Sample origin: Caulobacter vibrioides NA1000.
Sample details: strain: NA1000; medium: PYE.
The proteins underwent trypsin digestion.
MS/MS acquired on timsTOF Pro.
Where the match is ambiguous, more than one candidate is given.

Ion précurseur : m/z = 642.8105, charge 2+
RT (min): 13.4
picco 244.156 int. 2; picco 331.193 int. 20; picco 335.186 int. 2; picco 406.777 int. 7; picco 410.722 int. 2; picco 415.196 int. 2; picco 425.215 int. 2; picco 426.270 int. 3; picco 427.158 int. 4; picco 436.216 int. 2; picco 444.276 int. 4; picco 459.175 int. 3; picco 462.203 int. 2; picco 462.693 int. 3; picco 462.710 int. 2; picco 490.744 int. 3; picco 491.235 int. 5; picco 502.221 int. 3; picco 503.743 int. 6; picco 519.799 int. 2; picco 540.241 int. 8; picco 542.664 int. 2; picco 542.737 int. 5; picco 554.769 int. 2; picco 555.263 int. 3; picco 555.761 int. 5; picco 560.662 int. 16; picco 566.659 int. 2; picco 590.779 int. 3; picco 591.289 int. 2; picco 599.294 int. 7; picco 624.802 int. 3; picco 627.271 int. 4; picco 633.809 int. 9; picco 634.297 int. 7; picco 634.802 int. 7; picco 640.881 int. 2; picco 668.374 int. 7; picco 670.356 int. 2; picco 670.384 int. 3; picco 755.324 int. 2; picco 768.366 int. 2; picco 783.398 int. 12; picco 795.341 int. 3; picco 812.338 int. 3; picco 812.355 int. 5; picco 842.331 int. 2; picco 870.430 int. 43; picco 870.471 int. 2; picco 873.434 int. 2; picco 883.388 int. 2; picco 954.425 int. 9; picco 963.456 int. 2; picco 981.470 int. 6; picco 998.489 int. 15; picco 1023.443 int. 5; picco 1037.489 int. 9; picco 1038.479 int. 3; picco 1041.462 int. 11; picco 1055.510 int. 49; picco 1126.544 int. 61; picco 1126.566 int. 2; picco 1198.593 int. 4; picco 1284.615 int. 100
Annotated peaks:
331.193 y3 +SPK
444.276 y4 +L
668.374 y6 +SH
783.398 y7 +D
870.430 y8 +S
998.489 y9 +Q
1055.510 y10 +G
1126.544 y11 +A
599.294 y12²⁺ +A
415.196 b5
502.221 b6 +S
954.425 b10
1041.462 b11 +S
426.270 y4-H2O
981.470 y9-NH3
490.744 y9-H2O²⁺
491.235 y9-NH3²⁺
1037.489 y10-H2O
1038.479 y10-NH3
554.769 y11-H2O²⁺
555.263 y11-NH3²⁺
590.779 y12-NH3²⁺
1023.443 b11-H2O
633.809 precursor-H2O²⁺
634.297 precursor-NH3²⁺
1284.615 precursor
425.215 SHLS internal
427.158 SDSH internal
555.761 y11-NH3²⁺ isotope
634.802 precursor-NH3²⁺ isotope
Proposed sequence: SAAGQSDSHLSPK, probability 99%
PTMs: none; Monoisotopic mass: 1283.6106 Da; Precursor error: -3.2 ppm; Bonds covered: 10 of 12; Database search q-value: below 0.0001; Protein match: TonB-dependent outer membrane channel HutA (hutA, A0A0H3CA06); Residues: 460-472; Measured neutral mass: 1283.606 Da